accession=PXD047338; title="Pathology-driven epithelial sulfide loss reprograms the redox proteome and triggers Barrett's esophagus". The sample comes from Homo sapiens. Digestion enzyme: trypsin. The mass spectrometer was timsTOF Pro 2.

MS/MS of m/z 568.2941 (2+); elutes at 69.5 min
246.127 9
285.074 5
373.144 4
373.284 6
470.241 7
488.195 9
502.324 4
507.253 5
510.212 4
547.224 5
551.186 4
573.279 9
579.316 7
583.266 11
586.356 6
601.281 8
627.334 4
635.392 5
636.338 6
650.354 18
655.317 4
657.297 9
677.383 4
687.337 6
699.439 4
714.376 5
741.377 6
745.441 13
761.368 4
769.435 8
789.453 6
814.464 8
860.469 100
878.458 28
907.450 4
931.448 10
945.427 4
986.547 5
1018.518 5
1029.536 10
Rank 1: AWDIAIATM[+15.9949]K (0.90)
Modified residues: oxidation on M9
Chemical formula: C51H82N12O15S
Monoisotopic mass: 1134.5743 Da
Error: -0.6 ppm
Bond coverage: 4 of 9
Species: Homo sapiens
Precursor neutral mass: 1134.574 Da
Order not shown by the fragments: A1-W2, I6-K10
Annotation:
373.14  b3
579.32  y5
586.36  y6-CH4SO
650.35  y6
699.44  y7-CH4SO
745.44  y7-H2O
814.46  y8-CH4SO
860.47  y8-H2O
878.46  y8